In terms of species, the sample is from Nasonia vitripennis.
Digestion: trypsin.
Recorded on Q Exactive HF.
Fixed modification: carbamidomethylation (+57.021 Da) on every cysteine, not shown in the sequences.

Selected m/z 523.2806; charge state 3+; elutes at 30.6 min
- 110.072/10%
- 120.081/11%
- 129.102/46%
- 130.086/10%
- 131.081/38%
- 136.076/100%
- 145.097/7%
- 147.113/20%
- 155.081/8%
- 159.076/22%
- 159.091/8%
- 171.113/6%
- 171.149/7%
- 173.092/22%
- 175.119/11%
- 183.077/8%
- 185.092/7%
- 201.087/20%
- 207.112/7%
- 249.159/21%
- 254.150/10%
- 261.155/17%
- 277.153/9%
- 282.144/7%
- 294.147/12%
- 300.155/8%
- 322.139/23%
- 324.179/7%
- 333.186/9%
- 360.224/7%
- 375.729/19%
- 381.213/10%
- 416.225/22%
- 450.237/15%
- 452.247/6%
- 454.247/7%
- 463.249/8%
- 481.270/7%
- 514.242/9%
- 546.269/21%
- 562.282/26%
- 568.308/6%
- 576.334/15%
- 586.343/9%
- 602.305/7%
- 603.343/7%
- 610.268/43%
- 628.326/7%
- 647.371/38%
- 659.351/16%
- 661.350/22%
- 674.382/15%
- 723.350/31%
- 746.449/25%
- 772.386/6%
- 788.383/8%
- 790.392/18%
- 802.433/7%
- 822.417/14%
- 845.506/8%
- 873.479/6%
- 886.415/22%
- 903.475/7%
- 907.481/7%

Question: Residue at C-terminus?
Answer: K (lysine).

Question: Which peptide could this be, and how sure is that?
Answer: PSKPTGPLEVSDVNK
Chance of being right: 99%

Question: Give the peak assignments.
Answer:
  129.102 y1-H2O+
  131.081 y2++
  562.282 y5+
  661.350 y6+
  147.113 y1+
  790.392 y7+
  261.155 y2+
  381.213 b8-NH3++
  130.086 y1-NH3+
  333.186 b7++
  360.224 y3+
  454.247 b9++
  907.481 b9+
  185.092 b2+
  324.179 b7-H2O++
  628.326 y12++
  903.475 y8+
  772.386 y7-H2O+
  568.308 b6+
  452.247 y8++

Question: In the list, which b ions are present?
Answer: b2, b6, b7 and b9.

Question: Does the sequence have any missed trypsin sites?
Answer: Missed cleavages: none.